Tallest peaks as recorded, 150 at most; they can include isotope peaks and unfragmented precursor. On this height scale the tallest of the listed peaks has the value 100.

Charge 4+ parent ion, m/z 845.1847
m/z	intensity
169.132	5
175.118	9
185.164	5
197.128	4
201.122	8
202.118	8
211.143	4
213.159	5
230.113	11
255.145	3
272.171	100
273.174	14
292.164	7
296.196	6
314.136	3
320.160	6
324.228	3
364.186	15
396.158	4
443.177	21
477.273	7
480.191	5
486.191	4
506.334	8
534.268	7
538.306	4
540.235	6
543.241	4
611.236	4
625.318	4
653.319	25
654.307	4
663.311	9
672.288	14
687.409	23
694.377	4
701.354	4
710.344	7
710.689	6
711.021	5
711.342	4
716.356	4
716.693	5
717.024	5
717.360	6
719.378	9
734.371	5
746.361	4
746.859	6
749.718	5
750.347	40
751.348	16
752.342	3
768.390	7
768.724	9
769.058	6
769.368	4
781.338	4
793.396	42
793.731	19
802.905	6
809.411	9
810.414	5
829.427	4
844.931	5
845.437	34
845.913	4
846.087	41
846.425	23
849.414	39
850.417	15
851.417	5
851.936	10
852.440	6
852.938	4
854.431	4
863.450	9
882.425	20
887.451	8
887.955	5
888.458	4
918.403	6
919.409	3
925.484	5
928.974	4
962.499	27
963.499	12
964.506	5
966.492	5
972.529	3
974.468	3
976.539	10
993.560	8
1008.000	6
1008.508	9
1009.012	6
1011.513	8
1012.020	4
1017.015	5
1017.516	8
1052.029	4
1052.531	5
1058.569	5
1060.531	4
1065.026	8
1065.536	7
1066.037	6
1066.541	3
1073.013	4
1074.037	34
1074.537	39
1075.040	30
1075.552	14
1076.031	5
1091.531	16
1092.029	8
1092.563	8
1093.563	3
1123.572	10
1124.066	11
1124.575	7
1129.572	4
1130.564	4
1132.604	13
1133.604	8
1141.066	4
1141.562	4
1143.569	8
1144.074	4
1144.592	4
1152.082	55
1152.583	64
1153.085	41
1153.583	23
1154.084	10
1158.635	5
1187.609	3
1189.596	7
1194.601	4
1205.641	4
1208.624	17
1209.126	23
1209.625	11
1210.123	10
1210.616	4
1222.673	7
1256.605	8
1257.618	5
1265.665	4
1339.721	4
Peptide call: (+57.02)-VYC(+57.02)MVAHPLQPHLVATGTNVGIIVSEFDPR
ID confidence: weak, 55%
Precursor neutral mass: 3376.710 Da
Marked peaks: 175.118: y(1); 272.171: y(2); 534.268: y(4); 663.311: y(5); 750.347: y(6); 849.414: y(7); 962.499: y(8); 1132.604: y(10); 320.160: b(2); 480.191: b(3); 611.236: b(4); 781.338: b(6); 918.403: b(7); 1256.605: b(10); 851.936: b(14)^2+; 887.451: b(15)^2+; 966.492: b(17)^2+; 1017.015: b(18)^2+; 1074.037: b(19)^2+; 716.356: b(19)^3+; 1123.572: b(20)^2+; 1152.082: b(21)^2+; 768.390: b(21)^3+; 1208.624: b(22)^2+; 255.145: y(2)-NH3; 1058.569: y(9)-NH3; 829.427: y(16)-H2O^2+; 793.396: b(13)-H2O^2+; 928.974: b(16)-H2O^2+; 1008.000: b(18)-H2O^2+; 1008.508: b(18)-NH3^2+; 1065.026: b(19)-H2O^2+; 1143.569: b(21)-NH3^2+; 292.164: a(2); 185.164: int LV-CO; 213.159: int LV; 230.113: int ATG; 273.174: y(2) isotope; 716.693: b(19)^3+ isotope; 717.024: b(19)^3+ 2nd isotope; 717.360: b(19)^3+ 3rd isotope; 751.348: y(6) isotope; 768.724: b(21)^3+ isotope; 769.058: b(21)^3+ 2nd isotope; 850.417: y(7) isotope; 851.417: y(7) 2nd isotope; 852.440: b(14)^2+ isotope; 852.938: b(14)^2+ 2nd isotope; 887.955: b(15)^2+ isotope; 888.458: b(15)^2+ 2nd isotope; 919.409: b(7) isotope; 963.499: y(8) isotope; 964.506: y(8) 2nd isotope; 1009.012: b(18)-NH3^2+ isotope; 1017.516: b(18)^2+ isotope; 1065.536: b(19)-H2O^2+ isotope; 1066.037: b(19)-H2O^2+ 2nd isotope; 1066.541: b(19)-H2O^2+ 3rd isotope; 1074.537: b(19)^2+ isotope; 1075.040: b(19)^2+ 2nd isotope; 1124.066: b(20)^2+ isotope; 1124.575: b(20)^2+ 2nd isotope; 1133.604: y(10) isotope; 1144.074: b(21)-NH3^2+ isotope; 1152.583: b(21)^2+ isotope; 1153.085: b(21)^2+ 2nd isotope; 1153.583: b(21)^2+ 3rd isotope; 1209.126: b(22)^2+ isotope; 1209.625: b(22)^2+ 2nd isotope; 1210.123: b(22)^2+ 3rd isotope; 1257.618: b(10) isotope

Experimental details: Sample organism: Arabidopsis thaliana. Protein cleavage by trypsin.